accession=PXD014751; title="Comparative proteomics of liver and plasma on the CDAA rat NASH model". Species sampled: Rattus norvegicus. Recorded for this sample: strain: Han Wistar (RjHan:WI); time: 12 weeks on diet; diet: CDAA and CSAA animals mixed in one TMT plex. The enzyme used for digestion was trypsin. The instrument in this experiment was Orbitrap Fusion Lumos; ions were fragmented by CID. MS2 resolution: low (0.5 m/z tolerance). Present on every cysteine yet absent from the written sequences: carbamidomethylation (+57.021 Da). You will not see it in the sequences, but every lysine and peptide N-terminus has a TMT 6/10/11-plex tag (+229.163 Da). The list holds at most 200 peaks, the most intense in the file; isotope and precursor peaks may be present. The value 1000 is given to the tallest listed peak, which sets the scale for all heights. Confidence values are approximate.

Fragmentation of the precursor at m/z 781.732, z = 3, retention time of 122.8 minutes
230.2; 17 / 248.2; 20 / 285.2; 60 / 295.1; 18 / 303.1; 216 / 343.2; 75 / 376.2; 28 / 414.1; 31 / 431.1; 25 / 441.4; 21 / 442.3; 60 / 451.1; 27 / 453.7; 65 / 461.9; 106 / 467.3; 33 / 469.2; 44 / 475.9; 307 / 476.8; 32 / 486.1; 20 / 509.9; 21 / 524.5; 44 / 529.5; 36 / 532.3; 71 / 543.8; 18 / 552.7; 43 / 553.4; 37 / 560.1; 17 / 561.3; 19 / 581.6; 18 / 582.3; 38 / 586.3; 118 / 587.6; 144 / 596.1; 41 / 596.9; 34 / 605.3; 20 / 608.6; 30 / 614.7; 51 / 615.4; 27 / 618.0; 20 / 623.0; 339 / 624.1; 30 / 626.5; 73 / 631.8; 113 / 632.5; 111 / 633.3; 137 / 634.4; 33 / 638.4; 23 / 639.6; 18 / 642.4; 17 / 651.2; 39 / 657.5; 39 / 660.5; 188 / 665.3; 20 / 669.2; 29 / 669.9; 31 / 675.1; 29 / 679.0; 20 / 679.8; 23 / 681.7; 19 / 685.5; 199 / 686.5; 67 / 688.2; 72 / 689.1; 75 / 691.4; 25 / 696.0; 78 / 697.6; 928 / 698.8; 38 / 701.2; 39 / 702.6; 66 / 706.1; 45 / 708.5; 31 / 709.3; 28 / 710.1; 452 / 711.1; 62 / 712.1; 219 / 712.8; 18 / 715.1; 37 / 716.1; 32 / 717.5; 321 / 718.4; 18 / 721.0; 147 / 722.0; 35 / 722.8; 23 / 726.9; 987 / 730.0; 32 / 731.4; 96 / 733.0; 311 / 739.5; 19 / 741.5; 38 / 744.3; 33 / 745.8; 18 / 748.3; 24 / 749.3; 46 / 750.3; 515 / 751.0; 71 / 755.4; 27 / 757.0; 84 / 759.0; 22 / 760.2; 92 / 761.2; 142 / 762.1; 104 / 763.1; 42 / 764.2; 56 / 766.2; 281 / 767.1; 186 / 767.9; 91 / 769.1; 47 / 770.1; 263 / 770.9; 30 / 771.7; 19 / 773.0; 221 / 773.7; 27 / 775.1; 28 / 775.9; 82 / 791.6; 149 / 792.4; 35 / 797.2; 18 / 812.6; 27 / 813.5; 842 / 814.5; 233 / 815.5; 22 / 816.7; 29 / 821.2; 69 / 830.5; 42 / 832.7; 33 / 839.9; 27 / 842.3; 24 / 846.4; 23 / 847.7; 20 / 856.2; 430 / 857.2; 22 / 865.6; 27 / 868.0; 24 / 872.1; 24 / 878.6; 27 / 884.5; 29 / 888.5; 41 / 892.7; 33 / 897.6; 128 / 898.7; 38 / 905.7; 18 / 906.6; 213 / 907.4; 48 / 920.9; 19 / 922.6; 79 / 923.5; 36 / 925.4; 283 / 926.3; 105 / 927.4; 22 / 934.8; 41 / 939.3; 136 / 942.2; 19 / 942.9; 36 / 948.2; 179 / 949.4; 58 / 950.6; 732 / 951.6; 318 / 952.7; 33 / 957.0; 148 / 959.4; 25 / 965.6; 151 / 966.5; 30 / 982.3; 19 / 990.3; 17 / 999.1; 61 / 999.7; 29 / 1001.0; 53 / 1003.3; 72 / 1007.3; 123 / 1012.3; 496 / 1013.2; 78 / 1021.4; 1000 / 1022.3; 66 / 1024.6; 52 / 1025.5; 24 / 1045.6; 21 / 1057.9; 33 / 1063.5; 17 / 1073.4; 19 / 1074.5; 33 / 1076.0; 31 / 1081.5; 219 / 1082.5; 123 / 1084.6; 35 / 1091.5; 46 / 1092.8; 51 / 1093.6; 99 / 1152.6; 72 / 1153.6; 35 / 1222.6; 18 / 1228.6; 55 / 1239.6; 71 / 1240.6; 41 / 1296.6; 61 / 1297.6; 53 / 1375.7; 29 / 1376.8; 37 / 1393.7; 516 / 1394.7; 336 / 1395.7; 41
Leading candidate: LVSGVQHPGSAGVYETTQHF, 99%
Elemental formula: C102[13C]4H160N27[15N]O32
Calculated mass: 2342.1858 Da
Explained intensity: 55%
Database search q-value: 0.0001
Taxon: Rattus norvegicus
Measured neutral mass: 2342.174 Da
Specificity: one end was not made by the enzyme
Annotation:
y2 303.1
y3 431.1
y4 532.3
y5 633.3
y7 925.4
y9 1081.5
y10 1152.6
y11 1239.6
y12 1296.6
y13 1393.7
y13²⁺ 697.6
y14²⁺ 766.2
b2 442.3
b3 529.5
b4 586.3
b5 685.5
b6 813.5
b7 950.6
b7²⁺ 475.9
b11²⁺ 631.8
b12²⁺ 660.5
b13²⁺ 710.1
b14²⁺ 791.6
b15²⁺ 856.2
b16²⁺ 906.6
b17²⁺ 957.0
b18²⁺ 1021.4
b19³⁺ 726.9
y14-H2O²⁺ 757.0
b10-H2O²⁺ 587.6
b11-H2O²⁺ 623.0
b16-H2O²⁺ 897.6
b17-H2O²⁺ 948.2
precursor-H2O³⁺ 775.9
y5 iso1 634.4
b5 iso1 686.5
b6 iso1 814.5
y7 iso1 926.3
y9 iso1 1082.5
y10 iso1 1153.6
y11 iso1 1240.6
y12 iso1 1297.6
y13 iso1 1394.7